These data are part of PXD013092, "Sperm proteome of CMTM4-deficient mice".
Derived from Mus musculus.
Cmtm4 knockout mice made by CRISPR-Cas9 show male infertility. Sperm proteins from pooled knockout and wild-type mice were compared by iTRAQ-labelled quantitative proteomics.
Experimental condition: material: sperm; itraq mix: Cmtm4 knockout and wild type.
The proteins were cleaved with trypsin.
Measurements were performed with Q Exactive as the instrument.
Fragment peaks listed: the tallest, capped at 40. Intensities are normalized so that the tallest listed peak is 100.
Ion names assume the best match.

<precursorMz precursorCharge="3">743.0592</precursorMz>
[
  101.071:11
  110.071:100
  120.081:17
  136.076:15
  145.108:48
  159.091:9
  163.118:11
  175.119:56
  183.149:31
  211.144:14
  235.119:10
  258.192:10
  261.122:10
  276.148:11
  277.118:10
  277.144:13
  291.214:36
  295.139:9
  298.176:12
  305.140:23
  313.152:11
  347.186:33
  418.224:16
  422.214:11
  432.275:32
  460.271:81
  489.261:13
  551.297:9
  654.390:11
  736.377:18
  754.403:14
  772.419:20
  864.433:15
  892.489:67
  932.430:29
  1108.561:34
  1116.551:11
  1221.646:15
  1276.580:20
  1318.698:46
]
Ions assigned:
101.071 Q immonium
110.071 H immonium
136.076 Y immonium
145.108 tag ion
175.119 y1
183.149 LP-CO internal
211.144 LP internal
235.119 HP internal
261.122 PY internal
276.148 b1
295.139 PSQ-H2O internal
298.176 LPS internal
313.152 PSQ internal
347.186 b2
432.275 a3
460.271 b3
551.297 b9-H2O++
754.403 b6-H2O
772.419 b6
892.489 y8
1108.561 y10
1221.646 y11
1318.698 y12
Match: (itraq4)-MALPSQHPLSEPYTASVVR
Confidence: very high
Modifications: an iTRAQ 4-plex tag on the N-terminus | Chemical formula: C96[13C]3H159N26[15N]O29S | Precursor error: -1.4 ppm | Protein match: Cyclic AMP-responsive element-binding protein 3-like protein 2 (Creb3l2, Q8BH52) | Residues: 407-425 | Residues the ladder does not order: P4-Q6, S10-E11, P12-V18